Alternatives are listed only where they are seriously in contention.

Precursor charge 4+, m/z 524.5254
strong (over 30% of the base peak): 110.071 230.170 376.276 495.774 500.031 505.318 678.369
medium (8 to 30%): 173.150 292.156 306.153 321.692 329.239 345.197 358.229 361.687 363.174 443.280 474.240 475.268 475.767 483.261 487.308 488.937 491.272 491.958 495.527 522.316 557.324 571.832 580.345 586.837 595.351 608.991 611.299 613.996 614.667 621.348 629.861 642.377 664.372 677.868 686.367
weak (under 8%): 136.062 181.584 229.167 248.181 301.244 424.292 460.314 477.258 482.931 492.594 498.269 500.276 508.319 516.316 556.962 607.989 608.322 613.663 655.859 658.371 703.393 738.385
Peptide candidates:
1. (+229.16)-DEHNIQS(+79.97)DNK(+229.16)K(+229.16) | 99%
PTMs: a TMT 6/10/11-plex tag on the N-terminus, phosphorylation on S7, a TMT 6/10/11-plex tag on K10 and a TMT 6/10/11-plex tag on K11; Molecular formula: C77[13C]12H147N21[15N]3O31P; Precursor error: +0.5 ppm; Explained intensity: 35%; Protein: Uncharacterized protein (PF3D7_1421600, Q8ILN4); Protein positions: 647-657; Species: Plasmodium falciparum; Observed mass: 2094.072 Da
Fragment ions: 110.071 is imm(H), 230.170 is intact tag, 306.153 is b3++, 345.197 is b1, 363.174 is b4++, 376.276 is y1, 424.292 is y3++, 474.240 is b2, 500.031 is parent-H3PO4++++, 516.316 is y5-H3PO4++, 580.345 is y6-H3PO4++, 611.299 is b3

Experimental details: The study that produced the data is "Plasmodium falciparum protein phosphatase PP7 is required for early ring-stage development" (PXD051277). Organism(s): Plasmodium falciparum 3D7. The sample: strain: 3D7 DiCre PP7-HA:loxP; material: schizonts (saponin-lysed parasite pellet); medium: RPMI 1640 with Albumax II in human erythrocytes; extract: SMOAC phosphopeptide enrichment, basic reversed-phase fractionation; tmt channels: vehicle (DMSO) vs rapamycin-induced PP7 disruption, 5 each; fraction: fraction 4. Digest: trypsin. The fragmentation method was HCD, and the measurements were made on Orbitrap Eclipse.